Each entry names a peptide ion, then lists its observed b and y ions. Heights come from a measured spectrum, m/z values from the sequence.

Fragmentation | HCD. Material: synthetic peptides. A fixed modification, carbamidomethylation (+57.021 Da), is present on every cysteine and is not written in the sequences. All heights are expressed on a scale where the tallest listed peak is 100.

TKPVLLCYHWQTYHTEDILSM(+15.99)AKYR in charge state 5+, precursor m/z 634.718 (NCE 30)
175.119	18	y1
230.150	100	b2
269.161	5	y4^2
338.182	7	y2
386.195	14	y6^2
442.737	15	y7^2
466.277	8	y3
499.279	12	y8^2
537.314	20	y4
548.268	6	y13^3
556.792	16	y9^2
556.800	16	b9^2
621.313	12	y10^2
671.837	23	y11^2
684.350	13	y5
686.663	14	y16^3
686.668	14	b16^3
732.349	28	y17^3
740.367	18	y12^2
764.392	12	b12^2
771.382	41	y6
786.704	12	y18^3
800.400	15	b19^3
821.898	7	y13^2
840.047	29	y19^3
872.422	24	y14^2
877.742	45	y20^3
878.422	47	b21^3
884.466	22	y7
915.437	87	y21^3
936.451	11	y15^2
948.460	23	y22^3
1029.491	26	y16^2
1029.499	26	b16^2
1112.577	9	y9
1179.552	7	y18^2
1241.620	7	y10

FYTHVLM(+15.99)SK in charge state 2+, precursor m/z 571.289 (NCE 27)
147.113	8	y1
234.145	13	y2
311.139	36	b2
365.699	35	y6^2
381.180	13	y3
412.187	12	b3
416.223	100	y7^2
454.720	1	b7^2
494.264	33	y4
497.755	40	y8^2
549.246	13	b4
593.333	36	y5
648.314	16	b5
730.392	41	y6
761.398	10	b6
831.439	63	y7
908.433	7	b7
994.503	5	y8
995.466	4	b8

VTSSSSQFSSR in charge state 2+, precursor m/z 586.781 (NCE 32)
175.119	4	y1
201.123	28	b2
262.151	3	y2
288.155	1	b3
349.183	10	y3
356.175	1	y6^2
375.187	1	b4
399.691	1	y7^2
443.207	2	y8^2
462.219	1	b5
486.723	2	y9^2
496.251	18	y4
537.247	5	y10^2
624.310	13	y5
711.342	30	y6
798.374	37	y7
885.406	36	y8
972.438	100	y9
1073.486	22	y10

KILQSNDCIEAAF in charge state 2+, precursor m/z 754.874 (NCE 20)
166.086	18	y1
237.123	30	y2
242.186	3	b2
308.160	11	y3
355.270	8	b3
437.203	8	y4
480.234	3	b8^2
483.329	8	b4
536.776	8	b9^2
550.287	2	y5
570.361	2	b5
601.298	47	b10^2
636.816	100	b11^2
672.335	65	b12^2
684.404	3	b6
710.318	2	y6
799.431	4	b7
959.461	9	b8
1026.420	2	y9
1072.546	20	b9
1154.478	3	y10
1201.588	26	b10
1267.562	2	y11
1272.625	28	b11
1343.662	7	b12